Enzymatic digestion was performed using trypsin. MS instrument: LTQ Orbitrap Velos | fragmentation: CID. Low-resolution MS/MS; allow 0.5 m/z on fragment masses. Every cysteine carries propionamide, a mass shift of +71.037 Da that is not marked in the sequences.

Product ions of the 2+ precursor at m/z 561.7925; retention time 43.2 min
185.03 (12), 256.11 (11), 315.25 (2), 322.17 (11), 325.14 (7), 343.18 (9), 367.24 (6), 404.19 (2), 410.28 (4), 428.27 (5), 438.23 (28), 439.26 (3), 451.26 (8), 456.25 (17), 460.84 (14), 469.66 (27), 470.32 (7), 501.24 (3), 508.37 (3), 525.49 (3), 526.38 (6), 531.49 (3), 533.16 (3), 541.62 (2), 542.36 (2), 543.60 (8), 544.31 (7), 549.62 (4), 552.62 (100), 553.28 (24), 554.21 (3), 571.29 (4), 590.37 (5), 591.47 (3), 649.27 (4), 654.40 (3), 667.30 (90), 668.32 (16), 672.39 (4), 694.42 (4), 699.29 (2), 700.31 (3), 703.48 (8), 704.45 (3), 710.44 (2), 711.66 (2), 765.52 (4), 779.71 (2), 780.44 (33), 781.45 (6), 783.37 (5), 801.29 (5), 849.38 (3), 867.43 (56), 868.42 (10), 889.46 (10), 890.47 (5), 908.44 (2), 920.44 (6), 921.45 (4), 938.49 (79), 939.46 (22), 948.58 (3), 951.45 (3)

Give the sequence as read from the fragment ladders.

At charge 2+, a precursor m/z of 561.7925 gives a neutral mass of 1121.570 Da.

The y series goes from the C-terminus, and its starting value is water plus a proton (19.018):
y2 322.17: +303.15 = a gap that may be C(+71.04) + E, or F + R, or M(+15.99) + R (this step gives no order)
y3 451.26: +129.09 = E
y5 667.30: +216.04 = a gap that may be D + T, or E + S (this step gives no order)
y6 780.44: +113.14 = L/I
y7 867.43: +86.99 = S
y8 938.49: +71.06 = A
Between the last y ion and the whole peptide (MH+): 184.09 = a gap that may be A + L/I, or P + S (this step gives no order)

b series, read from the N-terminus, starting from a proton (1.007):
b2 185.03: +184.02 = a gap that may be A + L/I, or P + S (this step gives no order)
b3 256.11: +71.08 = A
b4 343.18: +87.07 = S
b5 456.25: +113.07 = L/I
b6 571.29: +115.04 = D
b7 672.39: +101.10 = T
b8 801.29: +128.90 = E
b9 948.58: +147.29 = F
Subtract the last b ion from the whole peptide (MH+, less water): 155.99 = R

Partial sequence: [gap 184.02]ASLDTEFR. Read L as L or I.

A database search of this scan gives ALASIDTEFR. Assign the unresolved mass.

The gap of 184.02 is AL, calculated 184.121.
The peptide's calculated mass is 1121.572 Da.

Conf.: near certain
Interpreted peaks: 185.03 b2; 256.11 b3; 315.25 a4; 322.17 y2; 325.14 b4-H2O; 343.18 b4; 428.27 a5; 438.23 b5-H2O; 439.26 b5-H2O+i; 451.26 y3; 456.25 b5; 460.84 y8-H2O²⁺; 469.66 y8²⁺; 552.62 precursor-H2O²⁺; 571.29 b6; 649.27 y5-H2O; 654.40 b7-H2O; 667.30 y5; 668.32 y5+i; 672.39 b7; 780.44 y6; 781.45 y6+i; 783.37 b8-H2O; 801.29 b8; 849.38 y7-H2O; 867.43 y7; 868.42 y7+i; 938.49 y8; 939.46 y8+i; 948.58 b9